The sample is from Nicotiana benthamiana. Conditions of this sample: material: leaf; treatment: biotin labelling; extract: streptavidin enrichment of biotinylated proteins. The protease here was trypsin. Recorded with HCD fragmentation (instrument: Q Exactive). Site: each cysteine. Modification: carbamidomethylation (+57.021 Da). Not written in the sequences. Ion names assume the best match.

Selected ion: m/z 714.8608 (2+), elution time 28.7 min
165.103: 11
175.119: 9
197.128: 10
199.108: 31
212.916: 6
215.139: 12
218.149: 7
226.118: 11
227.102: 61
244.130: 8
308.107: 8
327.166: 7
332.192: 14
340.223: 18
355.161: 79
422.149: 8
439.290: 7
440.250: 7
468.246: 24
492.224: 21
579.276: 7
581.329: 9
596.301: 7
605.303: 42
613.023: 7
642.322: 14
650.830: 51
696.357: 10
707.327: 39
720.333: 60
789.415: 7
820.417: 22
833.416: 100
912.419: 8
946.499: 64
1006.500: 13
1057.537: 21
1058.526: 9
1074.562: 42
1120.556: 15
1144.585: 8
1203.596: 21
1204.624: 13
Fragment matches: y2 = 218.149; y3 = 332.192; y4 = 492.224; y5 = 605.303; y6 = 720.333; y7 = 833.416; y8 = 946.499; y9 = 1074.562; y10 = 1203.596; y11(2+) = 650.830; b3 = 226.118; b4 = 355.161; b6 = 596.301; y9-NH3 = 1057.537; y11-NH3(2+) = 642.322; b6-NH3 = 579.276; a4 = 327.166; int. PE-CO = 199.108; int. PE = 227.102; int. PEQI = 468.246; int. PEQIL = 581.329; int. PEQILD = 696.357
Match: GAPEQILDLCNAK
Estimated probability: 99%
PTMs: only the fixed ones; Formula: C60H101N17O21S; Calculated monoisotopic mass: 1427.7079 Da; Cleavages seen: 10 of 12; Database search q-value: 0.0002; Source protein: Plasma membrane ATPase (LOC104244523, A0A1U7YHG3); Location: 427-439; Precursor neutral mass: 1427.707 Da; Residues whose order the peaks leave open: G1-A2, A12-K13